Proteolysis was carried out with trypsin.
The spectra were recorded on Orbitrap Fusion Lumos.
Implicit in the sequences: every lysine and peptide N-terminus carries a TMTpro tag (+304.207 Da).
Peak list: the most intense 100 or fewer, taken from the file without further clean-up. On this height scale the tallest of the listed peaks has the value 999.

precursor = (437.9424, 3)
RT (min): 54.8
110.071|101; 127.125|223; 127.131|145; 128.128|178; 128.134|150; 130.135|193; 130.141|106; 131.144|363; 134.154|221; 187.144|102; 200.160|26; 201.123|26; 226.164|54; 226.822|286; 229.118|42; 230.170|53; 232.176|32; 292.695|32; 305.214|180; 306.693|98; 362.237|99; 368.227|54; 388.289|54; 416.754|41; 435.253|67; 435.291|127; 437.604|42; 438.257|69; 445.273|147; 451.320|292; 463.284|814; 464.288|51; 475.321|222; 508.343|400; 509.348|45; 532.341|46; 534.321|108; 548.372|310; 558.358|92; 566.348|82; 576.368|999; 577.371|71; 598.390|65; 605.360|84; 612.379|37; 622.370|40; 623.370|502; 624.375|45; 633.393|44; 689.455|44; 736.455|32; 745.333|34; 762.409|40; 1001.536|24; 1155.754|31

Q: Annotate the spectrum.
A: y1 +K = 451.32 | y1++ = 226.16 | y2 +G = 508.34 | y3 +D = 623.37 | y4 +I = 736.46 | b1 +G = 362.24 | b2 +T = 463.28 | b3 +L = 576.37 | b4 +I = 689.46 | y3-H2O = 605.36 | b2-H2O = 445.27 | b3-H2O = 558.36 | a2 = 435.29 | a3 = 548.37 | internal ID-CO = 201.12 | internal ID = 229.12 | whole tag = 305.21 | reporter ion = 127.13 | reporter ion = 127.13 | reporter ion = 128.13 | reporter ion = 128.13 | reporter ion = 130.14 | reporter ion = 130.14 | reporter ion = 131.14 | reporter ion = 134.15 | b2 isotope = 464.29 | y2 isotope = 509.35 | b3 isotope = 577.37 | y3 isotope = 624.38

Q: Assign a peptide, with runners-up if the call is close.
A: GTLIDGK (0.99)

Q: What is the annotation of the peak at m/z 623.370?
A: Peak m/z 623.370 -> y3: the last 3 residues (DGK), charge 1+.

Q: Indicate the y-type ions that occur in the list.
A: y1, y2, y3 and y4.

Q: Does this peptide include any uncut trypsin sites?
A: The peptide contains none.